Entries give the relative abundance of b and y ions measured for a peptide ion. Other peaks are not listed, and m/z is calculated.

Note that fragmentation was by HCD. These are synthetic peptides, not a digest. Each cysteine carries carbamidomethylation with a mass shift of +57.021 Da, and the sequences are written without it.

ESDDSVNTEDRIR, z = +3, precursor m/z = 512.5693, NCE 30
175.119/61 "y1" | 217.082/21 "b2" | 222.656/74 "y3^2" | 280.169/52 "y4^2" | 288.203/13 "y2" | 344.690/25 "y5^2"
395.214/136 "y6^2" | 444.304/79 "y3" | 452.236/768 "y7^2" | 501.770/554 "y8^2" | 545.286/1000 "y9^2" | 559.331/15 "y4"
602.799/541 "y10^2" | 660.313/512 "y11^2" | 703.829/196 "y12^2" | 789.421/4 "y6" | 903.464/7 "y7"

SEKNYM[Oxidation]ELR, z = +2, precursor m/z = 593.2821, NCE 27
175.119/150 "y1" | 217.082/146 "b2" | 288.203/278 "y2" | 345.177/87 "b3" | 417.246/64 "y3" | 459.220/134 "b4"
485.245/1000 "y7^2" | 549.766/126 "y8^2" | 564.281/131 "y4" | 622.283/51 "b5" | 727.344/296 "y5" | 769.319/23 "b6"
841.387/710 "y6" | 898.361/105 "b7" | 969.482/211 "y7" | 1011.445/39 "b8"

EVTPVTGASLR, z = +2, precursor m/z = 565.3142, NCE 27
175.119/36 "y1" | 229.118/211 "b2" | 330.166/117 "b3" | 375.235/38 "y3" | 400.735/670 "y8^2" | 446.272/23 "y4"
451.259/465 "y9^2" | 503.294/176 "y5" | 604.341/463 "y6" | 703.410/112 "y7" | 800.462/1000 "y8" | 901.510/254 "y9"

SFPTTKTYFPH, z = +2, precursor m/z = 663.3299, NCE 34
156.077/620 "y1" | 253.130/1000 "y2" | 332.160/19 "b3" | 396.706/40 "y6^2" | 400.198/151 "y3" | 433.208/7 "b4"
447.229/54 "y7^2" | 497.753/110 "y8^2" | 537.269/109 "b9^2" | 546.280/658 "y9^2" | 563.261/86 "y4" | 619.814/40 "y10^2"
664.309/170 "y5" | 763.398/17 "b7" | 792.404/105 "y6" | 893.452/158 "y7" | 926.462/23 "b8" | 994.499/130 "y8"
1073.530/47 "b9" | 1091.552/183 "y9"

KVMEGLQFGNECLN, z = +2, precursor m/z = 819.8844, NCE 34
133.061/1000 "y1" | 228.171/184 "b2" | 246.145/456 "y2" | 359.211/298 "b3" | 393.713/47 "b7^2" | 406.175/310 "y3"
488.254/300 "b4" | 545.275/166 "b5" | 552.779/52 "b10^2" | 617.300/460 "b11^2" | 658.359/784 "b6" | 697.316/59 "b12^2"
786.418/844 "b7" | 853.351/86 "y7" | 933.486/547 "b8" | 990.508/308 "b9" | 1104.551/367 "b10" | 1233.593/380 "b11"
1393.624/128 "b12"